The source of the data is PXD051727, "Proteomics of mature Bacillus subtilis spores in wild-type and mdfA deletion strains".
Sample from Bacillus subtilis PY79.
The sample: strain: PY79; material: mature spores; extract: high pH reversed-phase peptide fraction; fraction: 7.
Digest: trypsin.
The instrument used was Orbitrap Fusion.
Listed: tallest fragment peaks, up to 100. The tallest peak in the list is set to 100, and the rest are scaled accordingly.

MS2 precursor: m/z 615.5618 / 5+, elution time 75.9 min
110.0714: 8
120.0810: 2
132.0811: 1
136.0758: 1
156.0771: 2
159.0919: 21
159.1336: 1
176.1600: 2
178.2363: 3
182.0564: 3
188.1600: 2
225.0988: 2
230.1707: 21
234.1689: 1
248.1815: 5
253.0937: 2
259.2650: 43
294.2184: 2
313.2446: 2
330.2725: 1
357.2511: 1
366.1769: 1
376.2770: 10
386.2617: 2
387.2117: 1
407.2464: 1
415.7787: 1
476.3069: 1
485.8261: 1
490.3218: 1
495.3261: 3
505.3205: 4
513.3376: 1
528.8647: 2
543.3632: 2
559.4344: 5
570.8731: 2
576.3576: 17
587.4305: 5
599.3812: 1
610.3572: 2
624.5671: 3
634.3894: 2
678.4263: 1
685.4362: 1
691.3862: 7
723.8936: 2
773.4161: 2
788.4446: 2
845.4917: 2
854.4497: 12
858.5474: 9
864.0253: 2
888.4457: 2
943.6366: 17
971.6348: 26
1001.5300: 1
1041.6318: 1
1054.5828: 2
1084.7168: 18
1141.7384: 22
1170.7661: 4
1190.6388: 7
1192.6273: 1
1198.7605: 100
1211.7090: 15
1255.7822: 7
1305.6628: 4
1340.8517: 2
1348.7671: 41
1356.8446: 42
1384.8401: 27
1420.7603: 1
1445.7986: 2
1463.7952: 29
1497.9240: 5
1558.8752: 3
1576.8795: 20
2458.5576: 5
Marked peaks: {"376.2770": "y1+ +K(+229.16)", "505.3205": "y2+ +E", "576.3576": "y3+ +A", "691.3862": "y4+ +D", "854.4497": "y5+ +Y", "1211.7090": "y6+ +K(+229.16)", "1348.7671": "y7+ +H", "1463.7952": "y8+ +N(+0.98)", "1576.8795": "y9+ +I", "845.4917": "y10++ +I", "587.4305": "b1+ +(+229.16)-K(+229.16)", "294.2184": "b1++", "386.2617": "b3++ +PS", "858.5474": "b4+ +S", "971.6348": "b5+ +I", "1084.7168": "b6+ +L", "1141.7384": "b7+ +G", "1198.7605": "b8+ +G", "1384.8401": "b9+ +W", "1497.9240": "b10+ +I", "723.8936": "y8-NH3++", "1558.8752": "y9-H2O+", "559.4344": "a1+", "943.6366": "a5+", "1170.7661": "a8+", "1356.8446": "a9+", "225.0988": "internal-N(+0.98)H-CO", "253.0937": "internal-N(+0.98)H", "366.1769": "internal-IN(+0.98)H", "495.3261": "internal-HK(+229.16)", "610.3572": "internal-N(+0.98)HK(+229.16)", "773.4161": "internal-N(+0.98)HK(+229.16)Y", "110.0714": "imm. H", "136.0758": "imm. Y", "159.0919": "imm. W", "230.1707": "intact tag"}
Peptide call: (+229.16)-K(+229.16)PSSILGGWIIN(+0.98)HK(+229.16)YDAEK(+229.16) 0.98
PTMs: a TMT 6/10/11-plex tag on the N-terminus, a TMT 6/10/11-plex tag on K1, deamidation on N12, a TMT 6/10/11-plex tag on K14 and a TMT 6/10/11-plex tag on K19; Elemental formula: C131[13C]16H233N29[15N]4O37; Precursor error: -1.9 ppm; Bonds covered: 17 of 18; Protein: Spore coat protein E (cotE, P14016); Protein positions: 31-49; Organism: Bacillus subtilis; Order not shown by the fragments: P2-S3